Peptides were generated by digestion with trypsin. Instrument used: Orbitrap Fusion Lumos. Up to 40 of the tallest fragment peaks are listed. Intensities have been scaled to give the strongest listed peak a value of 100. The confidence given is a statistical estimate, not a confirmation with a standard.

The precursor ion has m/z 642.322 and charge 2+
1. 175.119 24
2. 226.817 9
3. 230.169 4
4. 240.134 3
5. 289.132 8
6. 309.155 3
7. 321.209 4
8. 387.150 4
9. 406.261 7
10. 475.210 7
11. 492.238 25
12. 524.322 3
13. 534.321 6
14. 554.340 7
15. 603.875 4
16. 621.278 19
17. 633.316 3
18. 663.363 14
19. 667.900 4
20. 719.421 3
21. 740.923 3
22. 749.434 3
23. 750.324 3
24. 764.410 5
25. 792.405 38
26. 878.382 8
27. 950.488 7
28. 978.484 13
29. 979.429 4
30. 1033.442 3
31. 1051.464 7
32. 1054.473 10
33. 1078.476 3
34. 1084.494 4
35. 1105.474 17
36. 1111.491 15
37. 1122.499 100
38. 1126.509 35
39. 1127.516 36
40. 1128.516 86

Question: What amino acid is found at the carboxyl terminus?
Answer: That is arginine (R).

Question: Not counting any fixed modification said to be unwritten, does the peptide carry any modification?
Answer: Yes, namely a TMTpro tag on the N-terminus.

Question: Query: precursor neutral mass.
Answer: 1282.629 Da, calculated as (m/z − 1.00728) × 2.

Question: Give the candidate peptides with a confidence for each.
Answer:
#1 (tmtpro)-TQEEWMR, 0.99

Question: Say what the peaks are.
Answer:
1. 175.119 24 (y1+)
2. 226.817 9 (?)
3. 230.169 4 (?)
4. 240.134 3 (?)
5. 289.132 8 (y2-NH3+)
6. 309.155 3 (?)
7. 321.209 4 (?)
8. 387.150 4 (internal-QEE)
9. 406.261 7 (b1+)
10. 475.210 7 (y3-NH3+)
11. 492.238 25 (y3+)
12. 524.322 3 (?)
13. 534.321 6 (b2+)
14. 554.340 7 (?)
15. 603.875 4 (?)
16. 621.278 19 (y4+)
17. 633.316 3 (precursor-H2O++)
18. 663.363 14 (b3+)
19. 667.900 4 (?)
20. 719.421 3 (?)
21. 740.923 3 (?)
22. 749.434 3 (?)
23. 750.324 3 (y5+)
24. 764.410 5 (a4+)
25. 792.405 38 (b4+)
26. 878.382 8 (y6+)
27. 950.488 7 (a5+)
28. 978.484 13 (b5+)
29. 979.429 4 (?)
30. 1033.442 3 (?)
31. 1051.464 7 (?)
32. 1054.473 10 (?)
33. 1078.476 3 (?)
34. 1084.494 4 (?)
35. 1105.474 17 (?)
36. 1111.491 15 (?)
37. 1122.499 100 (?)
38. 1126.509 35 (?)
39. 1127.516 36 (?)
40. 1128.516 86 (?)

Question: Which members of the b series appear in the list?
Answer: b1, b2, b3, b4 and b5.

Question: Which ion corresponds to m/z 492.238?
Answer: The peak at m/z 492.238 is y3+: the last 3 residues (WMR), charge 1+.

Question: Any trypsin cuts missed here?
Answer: None were missed.